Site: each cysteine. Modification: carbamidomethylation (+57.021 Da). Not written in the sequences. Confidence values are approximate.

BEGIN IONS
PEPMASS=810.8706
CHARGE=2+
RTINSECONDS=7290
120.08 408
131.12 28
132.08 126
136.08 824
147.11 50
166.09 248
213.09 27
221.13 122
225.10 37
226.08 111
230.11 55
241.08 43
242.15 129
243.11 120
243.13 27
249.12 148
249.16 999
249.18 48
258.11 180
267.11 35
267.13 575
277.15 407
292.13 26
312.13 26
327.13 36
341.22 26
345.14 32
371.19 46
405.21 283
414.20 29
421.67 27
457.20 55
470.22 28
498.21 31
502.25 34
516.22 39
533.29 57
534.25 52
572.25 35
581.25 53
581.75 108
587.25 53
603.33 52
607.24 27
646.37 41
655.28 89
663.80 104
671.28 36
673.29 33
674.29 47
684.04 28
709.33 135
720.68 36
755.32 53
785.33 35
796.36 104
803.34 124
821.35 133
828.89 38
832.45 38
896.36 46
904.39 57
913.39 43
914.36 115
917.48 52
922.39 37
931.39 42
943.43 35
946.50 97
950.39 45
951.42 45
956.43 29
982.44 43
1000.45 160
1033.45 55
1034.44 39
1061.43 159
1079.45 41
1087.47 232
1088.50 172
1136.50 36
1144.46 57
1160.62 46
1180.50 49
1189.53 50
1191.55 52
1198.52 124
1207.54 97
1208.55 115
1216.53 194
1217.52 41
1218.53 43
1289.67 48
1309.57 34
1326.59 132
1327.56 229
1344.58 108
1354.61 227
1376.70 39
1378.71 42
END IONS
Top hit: YLQESGFSHSAFTF (0.99)
Modifications: none
Elemental formula: C76H101N17O23
Error: +0.6 ppm
Matched intensity: 63%
Cleavages seen: 11 of 13
Peak identities: 166.09 y1, 267.13 y2, 414.20 y3, 709.33 y6, 796.36 y7, 943.43 y8, 1000.45 y9, 1087.47 y10, 1216.53 y11, 1344.58 y12, 277.15 b2, 405.21 b3, 534.25 b4, 1136.50 b10, 1207.54 b11, 1354.61 b12, 249.12 y2-H2O, 982.44 y9-H2O, 1198.52 y11-H2O, 1327.56 y12-NH3, 663.80 y12-H2O²⁺, 1189.53 b11-H2O, 249.16 a2, 225.10 internal-SH, 230.11 internal-QE-CO, 242.15 internal-LQ, 258.11 internal-QE, 327.13 internal-QES-H2O, 345.14 internal-QES, 371.19 internal-LQE, 120.08 Imm-F, 136.08 Imm-Y, 1208.55 b11 13C

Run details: Sample from Homo sapiens. Recorded for this sample: strain: K562; treatment: none (nuclear proteome); extract: nuclear extract, FASP digest; method: label-free, SAX fractionation; fraction: SAX pH 4. Fragmentation technique: HCD.